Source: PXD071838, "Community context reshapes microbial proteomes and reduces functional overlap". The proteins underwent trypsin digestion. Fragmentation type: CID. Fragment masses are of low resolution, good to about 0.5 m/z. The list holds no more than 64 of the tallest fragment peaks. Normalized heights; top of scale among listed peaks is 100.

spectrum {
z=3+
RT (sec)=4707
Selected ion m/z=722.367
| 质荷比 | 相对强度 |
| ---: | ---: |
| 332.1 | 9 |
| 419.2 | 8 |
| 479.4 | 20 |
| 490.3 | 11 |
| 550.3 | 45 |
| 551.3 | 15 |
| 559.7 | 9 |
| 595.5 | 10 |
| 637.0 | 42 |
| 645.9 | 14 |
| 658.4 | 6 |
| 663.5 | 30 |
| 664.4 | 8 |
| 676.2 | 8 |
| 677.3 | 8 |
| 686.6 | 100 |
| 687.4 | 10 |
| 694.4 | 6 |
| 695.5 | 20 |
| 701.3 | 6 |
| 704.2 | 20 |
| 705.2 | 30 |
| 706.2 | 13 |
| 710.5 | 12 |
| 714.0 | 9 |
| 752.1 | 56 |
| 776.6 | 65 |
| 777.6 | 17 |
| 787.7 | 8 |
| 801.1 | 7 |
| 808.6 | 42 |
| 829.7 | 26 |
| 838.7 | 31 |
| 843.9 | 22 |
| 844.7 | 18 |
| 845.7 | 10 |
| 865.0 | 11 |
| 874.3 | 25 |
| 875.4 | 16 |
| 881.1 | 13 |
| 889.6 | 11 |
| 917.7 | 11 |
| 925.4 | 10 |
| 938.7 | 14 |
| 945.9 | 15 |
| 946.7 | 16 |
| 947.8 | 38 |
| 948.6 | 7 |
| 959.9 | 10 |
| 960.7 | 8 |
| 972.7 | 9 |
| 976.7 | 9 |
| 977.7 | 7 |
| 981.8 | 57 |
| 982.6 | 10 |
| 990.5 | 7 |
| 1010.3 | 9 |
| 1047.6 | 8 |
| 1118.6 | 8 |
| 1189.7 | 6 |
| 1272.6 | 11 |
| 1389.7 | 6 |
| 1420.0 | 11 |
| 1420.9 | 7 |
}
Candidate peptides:
* N[Deamidated]GVFAGGDAVTGAATVILAM[Oxidation]GAGK (highly likely)
PTMs: deamidation on N1 and oxidation on M20
Chemical formula: C93H153N25O32S
Theoretical neutral mass: 2164.0834 Da
Intensity explained: 73%
Bonds covered: 14 of 23
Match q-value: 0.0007
From protein: Glutamate synthase (NADPH/NADH) small chain (SAMN02745229_00054, A0A1M5PPK3)
Position in protein: 429-452
Taxon: Butyrivibrio fibrisolvens
Peak assignments: 332.1 -> y4 or y7^2+, 419.2 -> b4, 479.4 -> y5, 490.3 -> b5, 550.3 -> y6, 551.3 -> y6 iso1, 595.5 -> b14^2+, 637.0 -> b15-H2O^2+, 645.9 -> b15^2+, 663.5 -> y7, 664.4 -> y7 iso1, 686.6 -> b16-H2O^2+, 695.5 -> b16^2+, 752.1 -> b17^2+, 776.6 -> y8, 777.6 -> y8 iso1, 801.1 -> y18-H2O^2+, 808.6 -> b18^2+, 829.7 -> y19-H2O^2+, 838.7 -> y19^2+, 843.9 -> b19^2+, 874.3 -> y20^2+, 889.6 -> b10, 917.7 -> b20^2+, 938.7 -> y21-H2O^2+, 947.8 -> y21^2+, 972.7 -> b22-H2O^2+, 976.7 -> y10, 977.7 -> y10 iso1, 981.8 -> b22^2+, 990.5 -> b11, 1010.3 -> b23^2+, 1047.6 -> b12 or y11, 1189.7 -> b14, 1272.6 -> b15-H2O, 1389.7 -> b16